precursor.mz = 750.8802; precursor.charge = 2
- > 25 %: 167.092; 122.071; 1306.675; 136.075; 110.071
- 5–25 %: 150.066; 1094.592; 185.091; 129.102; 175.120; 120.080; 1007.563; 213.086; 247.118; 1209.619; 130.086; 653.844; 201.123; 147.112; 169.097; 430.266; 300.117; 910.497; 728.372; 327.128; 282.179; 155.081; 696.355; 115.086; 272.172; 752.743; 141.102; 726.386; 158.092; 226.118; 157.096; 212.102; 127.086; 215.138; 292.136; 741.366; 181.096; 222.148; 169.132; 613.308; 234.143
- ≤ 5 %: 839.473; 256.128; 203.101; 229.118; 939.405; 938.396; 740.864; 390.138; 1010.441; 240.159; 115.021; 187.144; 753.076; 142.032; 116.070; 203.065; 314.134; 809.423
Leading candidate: (cam)-HPDSPALLYQFR
Conf.: 65%
Lower-ranked matches: H(cam)PDSPALLYQFR [20%]
The fragments leave the site open.
From protein: Actin-related protein 8 (ACTR8, Q9H981)
Protein positions: 369-380
Precursor neutral mass: 1499.746 Da
Fragment ions for the leading candidate: 110.07 is Imm-H | 120.08 is Imm-F | 136.08 is Imm-Y | 141.10 is int PA-CO | 157.10 is int SP-CO | 158.09 is y1-NH3 | 167.09 is a1 | 169.10 is int PA | 175.12 is y1 | 185.09 is int SP | 203.07 is int DS | 213.09 is int PD | 256.13 is int SPA | 282.18 is int PAL | 292.14 is b2 | 300.12 is int PDS | 613.31 is y4 | 653.84 is y11++ | 726.39 is y5 | 839.47 is y6 | 910.50 is y7 | 1007.56 is y8 | 1094.59 is y9 | 1209.62 is y10 | 1306.68 is y11

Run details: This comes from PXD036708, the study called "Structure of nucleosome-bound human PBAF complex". Biological source: Homo sapiens. The digest was prepared with trypsin. The mass spectrometer used was Q Exactive, with HCD as the fragmentation method.